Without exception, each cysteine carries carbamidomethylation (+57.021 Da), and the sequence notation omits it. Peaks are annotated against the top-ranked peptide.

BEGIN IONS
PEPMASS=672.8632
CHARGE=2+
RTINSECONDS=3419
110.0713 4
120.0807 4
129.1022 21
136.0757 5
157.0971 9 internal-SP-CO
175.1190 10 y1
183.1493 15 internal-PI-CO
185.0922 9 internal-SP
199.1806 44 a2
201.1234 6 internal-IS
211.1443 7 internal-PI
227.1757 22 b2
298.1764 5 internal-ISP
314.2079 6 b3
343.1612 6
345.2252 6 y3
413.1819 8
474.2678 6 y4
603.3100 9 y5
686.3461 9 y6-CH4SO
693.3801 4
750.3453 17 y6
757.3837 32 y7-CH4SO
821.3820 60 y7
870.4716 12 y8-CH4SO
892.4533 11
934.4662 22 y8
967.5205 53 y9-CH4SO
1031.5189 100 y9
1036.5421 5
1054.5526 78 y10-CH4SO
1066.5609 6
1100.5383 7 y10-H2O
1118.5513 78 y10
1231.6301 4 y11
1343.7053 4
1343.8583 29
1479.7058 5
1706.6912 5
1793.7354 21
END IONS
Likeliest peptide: IISPIAM(+15.99)EEGLR
Reliability: confident, 99%
Formula: C58H101N15O19S
Bonds covered: 10 of 11
Neutral mass: 1343.712 Da
Peptide ends: one end was not made by the enzyme
Order taken from the database: G10-L11

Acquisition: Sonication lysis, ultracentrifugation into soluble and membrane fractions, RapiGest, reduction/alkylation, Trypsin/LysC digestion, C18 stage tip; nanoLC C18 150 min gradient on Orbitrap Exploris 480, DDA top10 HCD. The proteins underwent trypsin digestion. What were the spectra measured on? Orbitrap Exploris 480.